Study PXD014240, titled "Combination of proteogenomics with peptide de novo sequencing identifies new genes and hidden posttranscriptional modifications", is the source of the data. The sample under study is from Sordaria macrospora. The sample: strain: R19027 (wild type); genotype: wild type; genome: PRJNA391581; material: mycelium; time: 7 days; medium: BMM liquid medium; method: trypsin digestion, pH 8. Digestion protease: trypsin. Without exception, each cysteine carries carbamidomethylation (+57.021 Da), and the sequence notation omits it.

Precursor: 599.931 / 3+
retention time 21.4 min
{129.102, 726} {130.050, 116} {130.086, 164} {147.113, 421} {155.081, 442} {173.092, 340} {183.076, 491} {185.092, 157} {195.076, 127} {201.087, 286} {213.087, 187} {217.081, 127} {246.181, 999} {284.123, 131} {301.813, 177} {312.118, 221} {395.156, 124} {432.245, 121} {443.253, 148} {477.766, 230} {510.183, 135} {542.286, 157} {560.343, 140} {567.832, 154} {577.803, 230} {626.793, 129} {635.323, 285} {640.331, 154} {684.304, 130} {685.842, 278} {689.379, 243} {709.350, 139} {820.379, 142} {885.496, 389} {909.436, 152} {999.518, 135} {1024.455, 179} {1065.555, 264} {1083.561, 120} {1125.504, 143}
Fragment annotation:
- y1 +K, 147.113
- y2 +V, 246.181
- y4 +AD, 432.245
- y5 +K, 560.343
- y6 +E, 689.379
- y8 +PV, 885.496
- y8^2, 443.253
- y11^2 +AES[+79.9663], 626.793
- y12^2 +D, 684.304
- b2 +EA, 201.087
- y1-H2O, 129.102
- y1-NH3, 130.086
- y9-H3PO4^2, 477.766
- y10-H3PO4, 1083.561
- y10-H3PO4^2, 542.286
- y11-H3PO4^2, 577.803
- y12-H3PO4^2, 635.323
- y13-H3PO4^2, 685.842
- b2-H2O, 183.076
- b3-H2O, 312.118
- a2, 173.092
- int. TD, 217.081
- int. PVEKAD, 640.331
First choice: EAETDAES[+79.9663]PVEKADVK (very high, 98%)
Mods: phosphorylation on S8; Matched intensity: 69%; Cleavages seen: 9 of 15; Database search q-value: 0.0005; Source protein: AMP-activated protein kinase glycogen-binding domain-containing protein (SMACR_07073, A0A8S8ZLW7); Location: 357-372; Species: Sordaria macrospora; Observed mass: 1796.771 Da